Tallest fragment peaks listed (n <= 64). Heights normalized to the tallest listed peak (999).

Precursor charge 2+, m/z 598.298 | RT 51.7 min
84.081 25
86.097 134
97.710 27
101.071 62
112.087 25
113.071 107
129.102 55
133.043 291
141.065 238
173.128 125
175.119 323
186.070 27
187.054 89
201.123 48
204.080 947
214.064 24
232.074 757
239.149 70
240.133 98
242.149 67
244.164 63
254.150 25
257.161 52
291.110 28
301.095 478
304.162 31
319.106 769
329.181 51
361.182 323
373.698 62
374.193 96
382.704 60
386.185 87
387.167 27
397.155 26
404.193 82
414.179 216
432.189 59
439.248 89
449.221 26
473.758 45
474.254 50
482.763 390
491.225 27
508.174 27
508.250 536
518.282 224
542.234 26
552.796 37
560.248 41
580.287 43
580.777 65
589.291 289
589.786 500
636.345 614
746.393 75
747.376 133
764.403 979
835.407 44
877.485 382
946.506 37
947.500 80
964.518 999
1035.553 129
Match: C[+57.0215]ASLQKFGER
Posterior probability: 50%
Close rivals: C[+57.0215]ASIQKFGER, 50%
I/L variants: identical fragment masses.
Neutral mass: 1194.581 Da
Explained peaks for the leading candidate: 175.119 (y1 +R); 304.162 (y2 +E); 361.182 (y3 +G); 508.250 (y4 +F); 636.345 (y5 +K); 764.403 (y6 +Q); 382.704 (y6^2); 877.485 (y7 +L); 439.248 (y7^2); 964.518 (y8 +S); 482.763 (y8^2); 1035.553 (y9 +A); 518.282 (y9^2); 232.074 (b2 +C[+57.0215]A); 319.106 (b3 +S); 432.189 (b4 +L); 560.248 (b5 +Q); 835.407 (b7 +KF); 491.225 (y4-NH3); 746.393 (y6-H2O); 747.376 (y6-NH3); 373.698 (y6-H2O^2); 374.193 (y6-NH3^2); 946.506 (y8-H2O); 947.500 (y8-NH3); 473.758 (y8-H2O^2); 474.254 (y8-NH3^2); 214.064 (b2-H2O); 301.095 (b3-H2O); 414.179 (b4-H2O); 542.234 (b5-H2O); 133.043 (a1); 204.080 (a2); 291.110 (a3); 404.193 (a4); 589.291 (p-H2O^2); 589.786 (p-NH3^2); 173.128 (int SL-CO); 201.123 (int SL); 242.149 (int LQ); 257.161 (int QK); 329.181 (int SLQ); 84.081 (imm K-NH3); 86.097 (imm L/I); 101.071 (imm Q); 112.087 (imm R-NH3)

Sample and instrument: Species listed for the study: Homo sapiens and Mus musculus. Enzyme used for proteolysis: trypsin. Instrument of acquisition: Q Exactive.